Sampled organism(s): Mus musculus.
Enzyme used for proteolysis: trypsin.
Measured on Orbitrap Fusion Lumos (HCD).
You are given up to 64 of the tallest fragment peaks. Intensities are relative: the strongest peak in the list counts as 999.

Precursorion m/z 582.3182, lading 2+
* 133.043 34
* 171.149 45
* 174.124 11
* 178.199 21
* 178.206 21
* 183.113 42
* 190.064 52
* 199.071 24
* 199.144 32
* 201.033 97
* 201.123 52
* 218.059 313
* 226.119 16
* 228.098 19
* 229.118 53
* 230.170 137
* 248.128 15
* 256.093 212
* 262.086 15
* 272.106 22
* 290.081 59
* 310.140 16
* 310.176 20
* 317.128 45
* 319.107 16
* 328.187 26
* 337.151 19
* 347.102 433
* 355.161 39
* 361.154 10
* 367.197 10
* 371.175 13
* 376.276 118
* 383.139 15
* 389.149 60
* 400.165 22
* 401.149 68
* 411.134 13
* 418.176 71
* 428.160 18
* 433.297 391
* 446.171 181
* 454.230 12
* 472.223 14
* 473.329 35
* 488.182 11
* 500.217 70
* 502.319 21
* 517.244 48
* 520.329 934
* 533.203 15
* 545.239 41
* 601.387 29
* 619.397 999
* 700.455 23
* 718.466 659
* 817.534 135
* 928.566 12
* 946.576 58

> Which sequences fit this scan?
* GC[Carbamidomethyl]EVVVSGK[TMT6plex] 99%

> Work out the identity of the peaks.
[(376.276, "y1"), (433.297, "y2"), (520.329, "y3"), (619.397, "y4"), (718.466, "y5"), (817.534, "y6"), (946.576, "y7"), (218.059, "b2"), (347.102, "b3"), (446.171, "b4"), (545.239, "b5"), (502.319, "y3-H2O"), (601.387, "y4-H2O"), (700.455, "y5-H2O"), (928.566, "y7-H2O"), (428.160, "b4-H2O"), (190.064, "a2"), (319.107, "a3"), (418.176, "a4"), (517.244, "a5"), (171.149, "internal-VV-CO"), (199.144, "internal-VV"), (201.123, "internal-EV-CO"), (229.118, "internal-EV"), (262.086, "internal-C[Carbamidomethyl]E-CO"), (290.081, "internal-C[Carbamidomethyl]E"), (310.176, "internal-EVV-H2O"), (328.187, "internal-EVV"), (389.149, "internal-C[Carbamidomethyl]EV"), (133.043, "C(cam) immonium"), (230.170, "intact tag")]